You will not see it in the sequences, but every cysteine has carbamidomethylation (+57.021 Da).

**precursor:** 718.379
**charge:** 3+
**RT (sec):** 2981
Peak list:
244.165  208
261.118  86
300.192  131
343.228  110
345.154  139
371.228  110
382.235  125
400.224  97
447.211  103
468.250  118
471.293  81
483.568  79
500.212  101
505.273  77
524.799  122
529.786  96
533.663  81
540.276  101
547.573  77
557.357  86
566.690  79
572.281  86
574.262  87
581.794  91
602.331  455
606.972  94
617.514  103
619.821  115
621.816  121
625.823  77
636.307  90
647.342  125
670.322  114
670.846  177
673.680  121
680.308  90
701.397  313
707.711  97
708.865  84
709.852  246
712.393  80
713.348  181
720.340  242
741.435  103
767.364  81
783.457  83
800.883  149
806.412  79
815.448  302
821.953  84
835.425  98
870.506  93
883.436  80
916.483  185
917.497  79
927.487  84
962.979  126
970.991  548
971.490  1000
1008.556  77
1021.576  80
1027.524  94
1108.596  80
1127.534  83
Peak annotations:
y2	244.17
b3	300.19
y3	343.23
b4	371.23
y4	471.29
y9 2+	540.28
y5	602.33
y6	701.40
y7	815.45
y14 2+	835.43
b8	870.51
y15-NH3 2+	883.44
y8	916.48
y16 2+	927.49
y17 2+	970.99
y17 2+ isotope	971.49
y18 2+	1027.52
What it could be:
1. VISALKEEFGYTNVMQVPK (prob. 99%)
Mods: none; Calculated monoisotopic mass: 2152.1238 Da; Explained intensity: 44%; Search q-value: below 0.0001; Protein match: Large ribosomal subunit protein uL5 (rplE, A0A1G5J8I3); Residues: 15-33

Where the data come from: This one is from Flavobacterium sp. F52. Sample conditions: material: whole cells; medium: minimal A medium with glucose. The proteins were cleaved with trypsin. The peptides were measured on Orbitrap Fusion.